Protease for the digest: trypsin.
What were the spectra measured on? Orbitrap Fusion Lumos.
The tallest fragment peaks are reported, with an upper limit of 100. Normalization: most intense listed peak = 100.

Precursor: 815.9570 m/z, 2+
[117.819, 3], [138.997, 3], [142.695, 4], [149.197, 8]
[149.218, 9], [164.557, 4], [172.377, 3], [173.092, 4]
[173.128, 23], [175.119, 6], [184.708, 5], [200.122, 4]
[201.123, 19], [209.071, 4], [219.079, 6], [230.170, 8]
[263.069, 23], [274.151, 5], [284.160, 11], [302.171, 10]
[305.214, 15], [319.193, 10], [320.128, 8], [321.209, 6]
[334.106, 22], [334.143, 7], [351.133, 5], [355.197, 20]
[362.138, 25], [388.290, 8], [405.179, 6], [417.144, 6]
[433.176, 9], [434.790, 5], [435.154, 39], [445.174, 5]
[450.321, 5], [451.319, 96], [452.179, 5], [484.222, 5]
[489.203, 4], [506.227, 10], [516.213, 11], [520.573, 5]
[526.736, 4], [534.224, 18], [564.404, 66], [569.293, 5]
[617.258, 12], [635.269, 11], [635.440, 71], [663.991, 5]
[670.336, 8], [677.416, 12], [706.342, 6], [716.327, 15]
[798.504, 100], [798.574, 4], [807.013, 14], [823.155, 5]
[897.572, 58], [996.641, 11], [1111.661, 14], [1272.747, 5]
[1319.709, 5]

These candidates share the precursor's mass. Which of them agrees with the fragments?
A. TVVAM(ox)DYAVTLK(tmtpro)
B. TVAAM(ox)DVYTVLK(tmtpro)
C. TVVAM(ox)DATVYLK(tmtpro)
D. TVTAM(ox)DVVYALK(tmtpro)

Option D: TVTAM(ox)DVVYALK(tmtpro).

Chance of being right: 99%
Peak assignments: y4 (798.504); y1 (451.319); y3 (635.440); y2 (564.404); y5 (897.572); internal TAM(ox)D (435.154); internal M(ox)DV (362.138); internal M(ox)D (263.069); a2 (173.128); internal AM(ox)D (334.106); b4-H2O (355.197); b2 (201.123); b7-H2O (716.327); whole tag (305.214); y7 (1111.661); b6-H2O (617.258); b3-H2O (284.160); b6 (635.269); y6 (996.641); b3 (302.171); internal AM(ox)DV (433.176); b7-CH4SO (670.336); internal TAM(ox) (320.128); internal AM(ox) (219.079); internal TA (173.092)